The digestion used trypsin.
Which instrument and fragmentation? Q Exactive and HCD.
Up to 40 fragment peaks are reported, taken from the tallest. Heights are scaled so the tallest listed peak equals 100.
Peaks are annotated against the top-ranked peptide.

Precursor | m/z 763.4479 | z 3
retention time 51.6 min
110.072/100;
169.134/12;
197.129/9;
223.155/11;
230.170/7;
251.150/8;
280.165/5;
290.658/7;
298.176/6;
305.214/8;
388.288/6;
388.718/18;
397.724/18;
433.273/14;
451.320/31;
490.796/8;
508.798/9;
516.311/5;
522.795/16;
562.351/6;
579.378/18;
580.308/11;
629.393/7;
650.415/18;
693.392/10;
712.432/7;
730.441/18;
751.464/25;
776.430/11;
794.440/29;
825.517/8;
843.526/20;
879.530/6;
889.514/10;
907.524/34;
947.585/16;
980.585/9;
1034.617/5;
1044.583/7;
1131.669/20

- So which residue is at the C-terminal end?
  Lysine (K).

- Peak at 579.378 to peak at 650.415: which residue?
  Difference 71.037, in line with alanine (A) (residue mass 71.037).

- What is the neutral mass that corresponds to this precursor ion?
  2287.322 Da, where the mass equals 3 times (m/z − 1.00728).

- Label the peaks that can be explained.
  110.07 (immonium H), 169.13 (internal PV-CO), 197.13 (internal PV), 223.16 (internal IH-CO), 251.15 (internal IH), 280.17 (internal LPS-H2O), 298.18 (internal LPS), 305.21 (tag ion), 433.27 (b1), 451.32 (y1), 516.31 (b2-CH4SO), 522.80 (b6²⁺), 562.35 (y2-NH3), 579.38 (y2), 580.31 (b2), 629.39 (b3-CH4SO), 650.42 (y3), 693.39 (b3), 730.44 (b4-CH4SO), 751.46 (y4), 776.43 (b4-H2O), 794.44 (b4), 843.53 (b5-CH4SO), 879.53 (a5), 889.51 (b5-H2O), 907.52 (b5), 947.59 (y6), 980.59 (b6-CH4SO), 1034.62 (y7), 1044.58 (b6), 1131.67 (y8)

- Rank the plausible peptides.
  [TMTpro]-QM[Oxidation]ITIHLPSPVTAQK[TMTpro] - confident, 99%